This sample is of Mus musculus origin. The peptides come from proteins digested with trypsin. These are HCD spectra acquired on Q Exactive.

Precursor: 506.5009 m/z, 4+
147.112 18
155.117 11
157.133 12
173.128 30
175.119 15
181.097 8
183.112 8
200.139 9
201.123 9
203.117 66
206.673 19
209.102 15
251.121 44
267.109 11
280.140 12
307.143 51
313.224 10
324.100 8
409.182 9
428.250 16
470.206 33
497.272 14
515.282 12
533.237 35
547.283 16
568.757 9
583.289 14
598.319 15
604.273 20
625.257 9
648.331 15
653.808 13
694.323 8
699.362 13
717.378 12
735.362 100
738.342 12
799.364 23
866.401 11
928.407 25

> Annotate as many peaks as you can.
147.112: y1
173.128: internal TV-CO
183.112: b2-NH3
200.139: b2
201.123: internal TV
209.102: internal AH
267.109: internal HE
280.140: internal AAH
307.143: y2
313.224: b3
324.100: internal YC(+57.02)
409.182: internal AAHE
428.250: b4
470.206: y3
497.272: b5-H2O
515.282: b5
533.237: y8²⁺
568.757: y9²⁺
583.289: y4
598.319: b6-H2O
604.273: y10²⁺
653.808: y11²⁺
694.323: y5-H2O
699.362: b7-H2O
717.378: b7
799.364: y6
928.407: y7

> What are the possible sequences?
KALDSTTVAAHESEIYC(+57.02)K
Probability: 0.99

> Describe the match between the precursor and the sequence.
Theory gives m/z 506.5005; the error is then +0.8 ppm.